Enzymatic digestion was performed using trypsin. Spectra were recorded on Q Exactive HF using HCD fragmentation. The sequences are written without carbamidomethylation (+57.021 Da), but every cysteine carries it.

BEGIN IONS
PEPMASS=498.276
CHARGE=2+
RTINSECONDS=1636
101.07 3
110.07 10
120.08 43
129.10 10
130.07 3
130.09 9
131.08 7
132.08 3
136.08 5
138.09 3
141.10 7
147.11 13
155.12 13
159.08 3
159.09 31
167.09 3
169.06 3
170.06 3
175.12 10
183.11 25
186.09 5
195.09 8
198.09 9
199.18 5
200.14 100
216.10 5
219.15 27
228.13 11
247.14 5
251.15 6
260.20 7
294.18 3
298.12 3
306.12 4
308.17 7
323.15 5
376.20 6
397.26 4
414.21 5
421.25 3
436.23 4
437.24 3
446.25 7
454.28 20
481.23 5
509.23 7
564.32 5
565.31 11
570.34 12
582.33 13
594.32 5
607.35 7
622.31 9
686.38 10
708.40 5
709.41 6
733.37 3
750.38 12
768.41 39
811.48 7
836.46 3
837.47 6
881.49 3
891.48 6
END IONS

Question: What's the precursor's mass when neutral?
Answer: Using (m/z − 1.00728) × 2, the mass is 994.537 Da.

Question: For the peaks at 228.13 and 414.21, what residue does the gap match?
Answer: The spacing comes out at 186.08. That corresponds to tryptophan (W), residue mass 186.08.

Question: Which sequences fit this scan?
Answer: NLWQGHLK
Estimated confidence: 0.99

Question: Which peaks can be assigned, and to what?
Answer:
| m/z | ion |
|---|---|
| 200.14 | a2 |
| 768.41 | y6 |
| 159.09 | Imm-W |
| 454.28 | y4 |
| 147.11 | y1 |
| 582.33 | y5 |
| 565.31 | y5-NH3 |
| 228.13 | b2 |
| 129.10 | y1-H2O |
| 110.07 | Imm-H |
| 130.09 | y1-NH3 |
| 195.09 | int GH |
| 308.17 | int GHL |
| 260.20 | y2 |
| 509.23 | int WQGH |
| 251.15 | int HL |
| 376.20 | y6-NH3++ |
| 414.21 | b3 |
| 186.09 | int QG |
| 323.15 | int QGH |
| 397.26 | y3 |
| 436.23 | int QGHL |
| 167.09 | int GH-CO |
| 101.07 | Imm-Q |

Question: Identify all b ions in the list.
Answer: b2 and b3.

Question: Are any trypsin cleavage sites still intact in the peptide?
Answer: None.

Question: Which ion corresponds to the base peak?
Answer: The ion a2 accounts for m/z 200.14: the first 2 residues (NL), charge 1+, minus CO.